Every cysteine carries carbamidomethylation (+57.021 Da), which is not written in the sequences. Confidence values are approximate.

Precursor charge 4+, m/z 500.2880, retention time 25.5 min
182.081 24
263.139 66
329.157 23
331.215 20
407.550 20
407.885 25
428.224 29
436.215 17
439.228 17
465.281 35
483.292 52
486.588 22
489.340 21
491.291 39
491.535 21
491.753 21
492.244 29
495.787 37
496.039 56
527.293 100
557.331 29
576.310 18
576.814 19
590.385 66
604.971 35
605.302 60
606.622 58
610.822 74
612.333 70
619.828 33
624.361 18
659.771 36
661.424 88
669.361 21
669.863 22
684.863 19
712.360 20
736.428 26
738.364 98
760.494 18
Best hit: RGDVVPKDVNASVATIKTK
Chance of being right: 0.90
Modifications: none
Theoretical neutral mass: 1997.1269 Da
Cleavages seen: 8 of 18
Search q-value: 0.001
Neutral mass: 1997.123 Da
Peptide ends: one end was not made by the enzyme
Peak identities: b3 at 329.16; y6^2 at 331.22; b4 at 428.22; y4 at 489.34; y14^3 at 491.29; precursor-H2O^4 at 495.79; precursor-H2O^4 13C at 496.04; b5 at 527.29; y16^3 at 557.33; b11^2 at 576.31; b11^2 13C at 576.81; y5 at 590.39; b12-H2O^2 at 610.82; b12^2 at 619.83; y6 at 661.42; b13^2 at 669.36; b13^2 13C at 669.86; y14^2 at 736.43; y7 at 760.49

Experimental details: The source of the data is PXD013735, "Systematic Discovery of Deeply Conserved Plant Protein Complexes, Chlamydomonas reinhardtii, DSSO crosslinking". Taxonomy: Chlamydomonas reinhardtii. Sample details: run type: fraction series; strain: UTEX 90; material: whole-cell native extract; treatment: DSSO crosslinking (0.5 mM, 1 hour); extract: size exclusion chromatography fraction of native extract; fraction: SEC fraction 19. The peptides result from digestion with chymotrypsin. Spectra were acquired by CID fragmentation; the instrument was Orbitrap Fusion Lumos.